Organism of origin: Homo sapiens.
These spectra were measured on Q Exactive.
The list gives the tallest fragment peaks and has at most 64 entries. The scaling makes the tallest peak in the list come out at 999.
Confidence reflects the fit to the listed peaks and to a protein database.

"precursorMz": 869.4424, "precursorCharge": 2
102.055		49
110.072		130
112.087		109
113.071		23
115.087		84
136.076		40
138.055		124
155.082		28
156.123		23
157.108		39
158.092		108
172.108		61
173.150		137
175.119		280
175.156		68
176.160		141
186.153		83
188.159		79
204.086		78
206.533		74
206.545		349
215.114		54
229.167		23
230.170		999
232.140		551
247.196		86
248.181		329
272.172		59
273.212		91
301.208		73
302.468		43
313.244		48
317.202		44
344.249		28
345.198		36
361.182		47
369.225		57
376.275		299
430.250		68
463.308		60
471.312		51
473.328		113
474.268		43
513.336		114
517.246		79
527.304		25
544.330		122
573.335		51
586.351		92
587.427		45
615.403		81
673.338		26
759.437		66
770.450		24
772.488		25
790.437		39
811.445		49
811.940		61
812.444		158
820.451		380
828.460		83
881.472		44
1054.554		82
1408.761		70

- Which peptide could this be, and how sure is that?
  1. (tmt)-AERPES(ph)SVVLEGR	0.95

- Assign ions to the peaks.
  102.055	imm E
112.087	imm R-NH3
157.108	y1-H2O
158.092	y1-NH3
175.119	y1
215.114	y2-NH3
230.170	cleaved tag
232.140	y2
273.212	a1
301.208	b1
361.182	y3
430.250	b2
474.268	y4
573.335	y5
586.351	b3
759.437	y7
812.444	b5
820.451	prec-H3PO4(2+)
828.460	y8-H3PO4
881.472	b6-H3PO4
1054.554	y10-H3PO4
1408.761	b11-H3PO4

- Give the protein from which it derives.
  Phosphatidate phosphatase LPIN3 (LPIN3, Q9BQK8), residues 257 to 269.

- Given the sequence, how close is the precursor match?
  The calculated m/z is 869.4403, so the error is +2.4 ppm.

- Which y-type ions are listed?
  y1, y2, y3, y4, y5 and y7.

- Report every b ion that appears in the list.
  b1, b2, b3 and b5.